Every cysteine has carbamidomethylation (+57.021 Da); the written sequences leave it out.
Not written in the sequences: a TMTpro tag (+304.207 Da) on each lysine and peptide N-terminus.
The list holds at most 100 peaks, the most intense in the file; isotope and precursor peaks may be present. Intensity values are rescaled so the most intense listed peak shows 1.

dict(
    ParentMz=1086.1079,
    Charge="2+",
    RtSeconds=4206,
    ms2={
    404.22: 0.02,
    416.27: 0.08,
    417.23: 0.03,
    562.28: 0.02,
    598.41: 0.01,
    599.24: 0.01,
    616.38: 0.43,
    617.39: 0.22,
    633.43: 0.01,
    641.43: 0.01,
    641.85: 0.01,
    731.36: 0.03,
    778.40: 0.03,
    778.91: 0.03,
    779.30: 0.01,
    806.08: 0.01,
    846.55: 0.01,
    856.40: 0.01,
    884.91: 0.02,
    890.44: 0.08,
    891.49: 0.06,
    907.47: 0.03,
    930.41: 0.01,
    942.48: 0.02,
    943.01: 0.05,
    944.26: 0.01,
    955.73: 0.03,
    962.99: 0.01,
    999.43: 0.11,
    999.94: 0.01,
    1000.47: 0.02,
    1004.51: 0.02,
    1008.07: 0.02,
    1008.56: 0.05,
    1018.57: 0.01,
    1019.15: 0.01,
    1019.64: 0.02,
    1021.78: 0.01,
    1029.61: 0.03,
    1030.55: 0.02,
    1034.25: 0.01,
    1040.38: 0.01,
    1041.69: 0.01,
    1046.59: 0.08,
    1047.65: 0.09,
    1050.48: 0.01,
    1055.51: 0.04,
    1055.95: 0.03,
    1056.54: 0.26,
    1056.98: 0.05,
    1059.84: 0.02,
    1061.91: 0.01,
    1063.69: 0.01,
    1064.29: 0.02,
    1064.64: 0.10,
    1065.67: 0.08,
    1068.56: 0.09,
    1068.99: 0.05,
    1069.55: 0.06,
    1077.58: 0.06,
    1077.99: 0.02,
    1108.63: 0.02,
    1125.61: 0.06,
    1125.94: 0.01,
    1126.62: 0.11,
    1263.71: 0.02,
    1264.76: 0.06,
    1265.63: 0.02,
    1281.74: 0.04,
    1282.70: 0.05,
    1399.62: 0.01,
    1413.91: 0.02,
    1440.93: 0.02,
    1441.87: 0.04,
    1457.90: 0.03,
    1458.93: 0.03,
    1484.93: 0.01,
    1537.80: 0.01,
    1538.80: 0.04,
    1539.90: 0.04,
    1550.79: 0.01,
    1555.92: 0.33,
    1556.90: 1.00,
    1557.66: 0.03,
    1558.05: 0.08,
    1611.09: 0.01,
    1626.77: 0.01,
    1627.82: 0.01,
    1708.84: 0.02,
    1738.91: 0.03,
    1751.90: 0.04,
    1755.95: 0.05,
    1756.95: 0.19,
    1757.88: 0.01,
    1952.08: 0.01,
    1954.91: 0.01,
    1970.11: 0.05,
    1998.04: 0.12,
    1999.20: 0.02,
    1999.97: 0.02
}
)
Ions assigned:
616.38,y6
1555.92,b13
617.39,y6 isotope
999.43,b18 2+
1126.62,b9-NH3
890.44,b7
1046.59,b8
416.27,y4
1264.76,y12-NH3
1755.95,b15
1281.74,y12
778.40,b13 2+
417.23,y4 isotope
1029.61,b8-NH3
731.36,y7
1738.91,b15-NH3
1030.55,b8-NH3 isotope
1265.63,y12-NH3 isotope
Sequence: VGTAGAERPALLDAEGALR
Estimated confidence: 0.99
Alternative assignments: none in contention
Modifications: only the fixed ones
Explained intensity: 32%
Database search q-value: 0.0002
Taxon: Streptomyces formicae
Measured neutral mass: 2170.201 Da
Order not fixed by the main ion series: V1-E7, P9-L12, A14-E15, G16-L18

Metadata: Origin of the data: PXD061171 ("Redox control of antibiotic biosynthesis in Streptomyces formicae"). Source organism: Streptomyces formicae. The sample: material: whole-cell biomass; medium: SFM agar; time: 5 days growth. The protease here was trypsin. Fragmentation: CID; instrument: Orbitrap Eclipse. Fragment tolerance: 0.5 m/z.